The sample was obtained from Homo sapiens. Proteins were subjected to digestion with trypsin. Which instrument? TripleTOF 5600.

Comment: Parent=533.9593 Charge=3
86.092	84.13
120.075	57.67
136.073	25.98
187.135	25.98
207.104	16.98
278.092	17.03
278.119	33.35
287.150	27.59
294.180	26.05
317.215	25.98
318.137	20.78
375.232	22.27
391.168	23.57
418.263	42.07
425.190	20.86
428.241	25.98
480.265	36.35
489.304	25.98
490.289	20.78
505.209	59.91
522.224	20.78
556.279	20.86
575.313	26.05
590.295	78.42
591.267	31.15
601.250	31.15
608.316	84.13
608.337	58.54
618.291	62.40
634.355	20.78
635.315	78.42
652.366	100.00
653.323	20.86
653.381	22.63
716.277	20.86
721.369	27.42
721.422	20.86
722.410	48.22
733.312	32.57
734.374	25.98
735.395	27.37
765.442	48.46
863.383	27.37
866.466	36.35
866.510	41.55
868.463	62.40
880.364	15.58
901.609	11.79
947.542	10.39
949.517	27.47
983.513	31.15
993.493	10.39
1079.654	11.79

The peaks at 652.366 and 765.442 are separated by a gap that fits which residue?
The spacing of 113.076 matches leucine or isoleucine (L/I), whose residue mass is 113.084.

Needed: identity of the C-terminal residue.
Lysine, written K.

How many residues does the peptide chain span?
Peptide length = 14 residues.

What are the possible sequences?
* YNFPLVTLYATLGK (confidence 99%)

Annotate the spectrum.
{"Y immonium": 136.073, "y3": 317.215, "y4": 418.263, "b3": 425.190, "y5": 489.304, "b4-NH3": 505.209, "b4": 522.224, "b5-NH3": 618.291, "y6-H2O": 634.355, "b5": 635.315, "y6": 652.366, "y12-NH3^2": 653.381, "b6": 734.374, "y7": 765.442, "y8": 866.510, "y9-H2O": 947.542}

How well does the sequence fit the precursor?
Error -9.2 ppm vs. calculated m/z 533.9642.

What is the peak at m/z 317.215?
At m/z 317.215: y3, corresponding to the last 3 residues (LGK), charge 1+.

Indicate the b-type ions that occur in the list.
b3, b4, b5 and b6.